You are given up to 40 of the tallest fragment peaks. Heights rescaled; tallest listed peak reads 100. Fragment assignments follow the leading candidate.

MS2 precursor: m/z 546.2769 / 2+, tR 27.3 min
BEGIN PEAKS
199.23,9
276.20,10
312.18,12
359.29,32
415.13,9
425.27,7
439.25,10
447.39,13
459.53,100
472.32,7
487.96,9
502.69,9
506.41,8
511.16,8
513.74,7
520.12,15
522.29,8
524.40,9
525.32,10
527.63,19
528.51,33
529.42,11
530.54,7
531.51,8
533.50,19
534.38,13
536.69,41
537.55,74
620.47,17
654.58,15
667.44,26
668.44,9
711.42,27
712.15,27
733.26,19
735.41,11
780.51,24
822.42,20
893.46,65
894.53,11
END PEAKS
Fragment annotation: 359.29 = y3 +PSR, 506.41 = y4 +F, 620.47 = y6 +GG, 735.41 = y7 +D, 822.42 = y8 +S, 893.46 = y9 +A, 447.39 = y9^2, 199.23 = b2 +VV, 472.32 = b5 +ASD, 733.26 = b8 +GGF, 537.55 = p-18^2, 894.53 = y9 isotope
Top hit: VVASDGGFPSR
Chance of being right: 0.99
Close rivals: n/a
Molecular formula: C47H74N14O16 | Precursor error: -1.4 ppm | Explained intensity: 36% | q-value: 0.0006 | Precursor neutral mass: 1090.539 Da

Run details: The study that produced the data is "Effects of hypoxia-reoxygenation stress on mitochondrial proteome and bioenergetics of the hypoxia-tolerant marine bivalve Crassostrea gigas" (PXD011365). The sample was obtained from Magallana gigas. Experimental condition: material: gill mitochondria. The protease used was trypsin. The technique used to fragment the peptides was CID. Expect fragment mass errors of up to 0.5 m/z.